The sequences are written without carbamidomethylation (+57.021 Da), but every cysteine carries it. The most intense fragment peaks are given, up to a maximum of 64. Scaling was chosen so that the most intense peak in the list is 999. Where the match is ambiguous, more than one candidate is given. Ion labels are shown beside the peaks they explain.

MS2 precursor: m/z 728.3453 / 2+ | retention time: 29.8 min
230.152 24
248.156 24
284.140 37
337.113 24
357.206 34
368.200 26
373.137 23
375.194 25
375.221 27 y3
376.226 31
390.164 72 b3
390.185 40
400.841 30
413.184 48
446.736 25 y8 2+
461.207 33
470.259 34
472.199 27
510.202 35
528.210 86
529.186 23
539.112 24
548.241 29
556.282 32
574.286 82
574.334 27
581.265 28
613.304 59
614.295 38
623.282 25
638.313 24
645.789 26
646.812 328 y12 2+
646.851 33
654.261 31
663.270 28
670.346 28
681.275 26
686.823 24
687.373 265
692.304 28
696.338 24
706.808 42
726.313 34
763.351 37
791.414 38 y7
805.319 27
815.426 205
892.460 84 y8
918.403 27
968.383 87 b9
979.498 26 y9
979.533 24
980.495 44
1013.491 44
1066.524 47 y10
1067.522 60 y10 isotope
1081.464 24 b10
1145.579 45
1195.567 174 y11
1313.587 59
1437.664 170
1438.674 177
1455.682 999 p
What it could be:
1. YPESSTSSEIEVK - 0.99
Modified residues: none
Calculated monoisotopic mass: 1454.6777 Da
Cleavages seen: 8 of 12
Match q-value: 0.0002
Order not fixed by the main ion series: S7-E9, E11-K13

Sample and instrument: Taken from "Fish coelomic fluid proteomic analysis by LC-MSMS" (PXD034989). The protein sample was treated with trypsin for digestion. Instrument for these spectra: timsTOF Pro.